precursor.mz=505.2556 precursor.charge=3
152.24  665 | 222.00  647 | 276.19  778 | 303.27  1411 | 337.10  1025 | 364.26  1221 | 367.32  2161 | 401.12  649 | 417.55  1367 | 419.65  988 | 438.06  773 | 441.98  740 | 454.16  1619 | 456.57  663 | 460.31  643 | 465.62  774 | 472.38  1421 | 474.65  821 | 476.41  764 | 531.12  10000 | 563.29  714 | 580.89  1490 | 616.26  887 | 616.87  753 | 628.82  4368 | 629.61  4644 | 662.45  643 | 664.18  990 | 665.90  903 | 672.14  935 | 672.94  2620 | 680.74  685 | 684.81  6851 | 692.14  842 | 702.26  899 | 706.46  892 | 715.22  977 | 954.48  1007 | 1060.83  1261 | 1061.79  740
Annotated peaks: 303.27 is y2, 152.24 is y2(2+), 367.32 is y6(2+), 628.82 is y11(2+), 419.65 is y11(3+), 454.16 is b4, 276.19 is b5(2+), 684.81 is b12(2+), 401.12 is y3-NH3, 337.10 is b3-H2O, 531.12 is y4 or y9(2+)
Possible sequences:
1. KEPVPDDSDLDRK	very strong
Modifications: none | Precursor mass error: +2.0 ppm | Intensity explained: 49% | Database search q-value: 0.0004 | Source protein: Cytoplasmic dynein 1 intermediate chain 1 (DYNC1I1, Q29RQ3) | Residues: 43-55 | Taxon: Bos taurus | Observed mass: 1512.745 Da | Order not shown by the fragments: K1-E2, P3-V4, S8-D11

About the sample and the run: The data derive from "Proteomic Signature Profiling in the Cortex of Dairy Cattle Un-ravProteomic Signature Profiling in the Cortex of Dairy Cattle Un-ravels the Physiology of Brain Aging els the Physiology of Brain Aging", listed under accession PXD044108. The biological source of the sample is Bos taurus. The sample: material: brain cortex; health: healthy; treatment: adult (7-12 years). The protease here was trypsin. The mass spectrometer used was LTQ Orbitrap, with CID as the fragmentation method. Fragments were measured at unit resolution, so match them within 0.5 m/z.